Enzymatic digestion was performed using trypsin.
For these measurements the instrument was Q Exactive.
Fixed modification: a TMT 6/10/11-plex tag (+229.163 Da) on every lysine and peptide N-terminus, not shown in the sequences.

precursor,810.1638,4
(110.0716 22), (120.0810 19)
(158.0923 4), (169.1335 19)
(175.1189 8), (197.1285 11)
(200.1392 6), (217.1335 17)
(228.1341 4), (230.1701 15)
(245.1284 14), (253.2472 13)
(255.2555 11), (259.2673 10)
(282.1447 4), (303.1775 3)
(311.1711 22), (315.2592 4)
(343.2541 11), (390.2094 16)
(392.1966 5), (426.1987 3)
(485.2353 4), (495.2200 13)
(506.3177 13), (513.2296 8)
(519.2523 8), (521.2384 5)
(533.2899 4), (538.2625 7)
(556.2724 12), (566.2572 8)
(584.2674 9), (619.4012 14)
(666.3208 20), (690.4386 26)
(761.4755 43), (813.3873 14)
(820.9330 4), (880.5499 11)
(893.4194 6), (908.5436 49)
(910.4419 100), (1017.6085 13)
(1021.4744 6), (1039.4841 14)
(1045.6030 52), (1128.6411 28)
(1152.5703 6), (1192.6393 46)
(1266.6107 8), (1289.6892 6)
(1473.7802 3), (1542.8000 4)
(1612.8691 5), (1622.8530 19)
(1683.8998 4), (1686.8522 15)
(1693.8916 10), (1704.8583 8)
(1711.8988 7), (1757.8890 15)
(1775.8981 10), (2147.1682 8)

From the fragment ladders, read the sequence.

The 4+ precursor ion, m/z 810.1638, has neutral mass 3236.626 Da.

y series from the C-terminal end, starting value H2O + H+ (19.018):
y1 175.1189: +156.1011 = R
y ion 303.1775: +128.0586 = perhaps Q, or A + G (order unknown)
y ion 390.2094: +87.0319 = S
y ion 519.2523: +129.0429 = E
y ion 666.3208: +147.0685 = F
y ion 813.3873: +147.0665 = F
y ion 910.4419: +97.0546 = P
y ion 1039.4841: +129.0422 = E
y ion 1152.5703: +113.0862 = L/I
y ion 1266.6107: +114.0404 = N
Subtract the last y ion from the whole peptide (MH+): 1971.02 = unidentified residues

b series, read from the N-terminus, starting from a proton (1.007):
b1 343.2541: +342.2468 = L/I with the terminal +229.16
b2 506.3177: +163.0636 = Y
b3 619.4012: +113.0835 = L/I
b4 690.4386: +71.0374 = A
b5 761.4755: +71.0369 = A
b6 908.5436: +147.0681 = F
b7 1045.6030: +137.0594 = H
b8 1192.6393: +147.0363 = M(+15.99)
b9 1289.6892: +97.0499 = P
b11 1473.7802: +184.0910 = perhaps P + S (order unknown)
b ion 1704.8583: +231.0781 = perhaps C + Q (order unknown)
b ion 1775.8981: +71.0398 = A

Given the precursor mass, the b ion at 1775.8981 and the y ion at 1266.6107 break bonds that are 196.13 apart: perhaps P + V (order unknown)

What the steps support is LYLAAFHM[Oxidation]P<184.0910><231.0781>A<196.13>NLEPFFES<128.0586>R; they leave the rest open. Leu and Ile weigh the same, so both are written L.

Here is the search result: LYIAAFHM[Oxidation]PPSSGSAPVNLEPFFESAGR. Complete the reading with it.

- PS: calculated 184.085, observed 184.0910
- SGS: calculated 231.086, observed 231.0781
- PV: calculated 196.121, observed 196.13
- AG: calculated 128.059, observed 128.0586
Its calculated mass is 3236.617 Da, and the precursor gives 3236.626.

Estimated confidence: 99%
Fragment assignments: 110.0716 immonium H, 120.0810 immonium F, 158.0923 y1-NH3, 169.1335 internal PV-CO, 175.1189 y1, 197.1285 internal PV, 200.1392 internal NL-CO, 217.1335 internal PF-CO, 228.1341 internal NL, 230.1701 intact tag, 245.1284 internal PF, 282.1447 internal PPS, 303.1775 y3, 311.1711 internal PVN, 315.2592 a1, 343.2541 b1, 390.2094 y4, 392.1966 internal PFF, 426.1987 internal PPSSG, 506.3177 b2, 513.2296 internal PPSSGS, 519.2523 y5, 521.2384 internal EPFF, 619.4012 b3, 666.3208 y6, 690.4386 b4, 761.4755 b5, 813.3873 y7, 880.5499 a6, 893.4194 y8-NH3, 908.5436 b6, 910.4419 y8, 1017.6085 a7, 1021.4744 y9-H2O, 1039.4841 y9, 1045.6030 b7, 1128.6411 b8-CH4SO, 1152.5703 y10, 1192.6393 b8, 1266.6107 y11, 1289.6892 b9, 1473.7802 b11, 1542.8000 b12-H2O, 1686.8522 b14-H2O, 1704.8583 b14, 1711.8988 b15-CH4SO, 1757.8890 b15-H2O, 1775.8981 b15